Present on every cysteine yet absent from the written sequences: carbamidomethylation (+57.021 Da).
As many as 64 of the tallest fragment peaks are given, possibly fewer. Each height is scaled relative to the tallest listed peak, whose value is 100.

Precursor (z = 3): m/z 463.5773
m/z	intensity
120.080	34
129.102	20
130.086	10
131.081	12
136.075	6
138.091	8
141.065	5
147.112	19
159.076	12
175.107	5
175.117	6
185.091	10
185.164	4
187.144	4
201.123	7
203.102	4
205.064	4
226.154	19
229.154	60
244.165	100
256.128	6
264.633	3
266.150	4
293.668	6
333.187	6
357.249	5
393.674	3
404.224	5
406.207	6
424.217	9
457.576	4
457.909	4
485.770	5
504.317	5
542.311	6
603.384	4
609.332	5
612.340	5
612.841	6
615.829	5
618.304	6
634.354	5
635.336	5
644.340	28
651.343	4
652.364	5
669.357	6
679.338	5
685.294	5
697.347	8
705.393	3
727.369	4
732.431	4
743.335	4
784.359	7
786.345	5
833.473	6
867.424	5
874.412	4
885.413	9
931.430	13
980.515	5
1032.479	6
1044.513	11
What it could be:
1. TGM[Oxidation]LHTEVFIPK: 0.99
Precursor mass error: -5.0 ppm; Backbone bonds with an ion: 11 of 11; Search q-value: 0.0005; Protein's organism: Nitrososphaera viennensis; Precursor neutral mass: 1387.710 Da
Annotated peaks:
imm F	120.080
y1-H2O	129.102
y1-NH3	130.086
a2	131.081
b2-H2O	141.065
y1	147.112
b2	159.076
internal GM[Oxidation]	205.064
y2-H2O	226.154
y2	244.165
y3	357.249
b7++	393.674
parent-H2O+++	457.576
parent-H2O+++ isotope	457.909
y8++	485.770
y4	504.317
y9++	542.311
y5	603.384
y11-CH4SO++	612.340
y11-CH4SO++ isotope	612.841
y10++	615.829
y11-H2O++	635.336
y11++	644.340
y6	732.431
b7	786.345
y7	833.473
b8	885.413
b9	1032.479

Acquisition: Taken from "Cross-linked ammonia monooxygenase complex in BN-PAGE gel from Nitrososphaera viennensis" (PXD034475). Sample origin: Nitrososphaera viennensis EN76. Conditions of this sample: strain: EN76; material: membrane protein complex (ammonia monooxygenase band); treatment: DSSO cross-linking; medium: freshwater medium with ammonium chloride and pyruvate, continuous culture; extract: DDM membrane extract, BN-PAGE band 7. Proteolytic enzyme: trypsin. The fragmentation method was HCD, and the measurements were made on Q Exactive HF.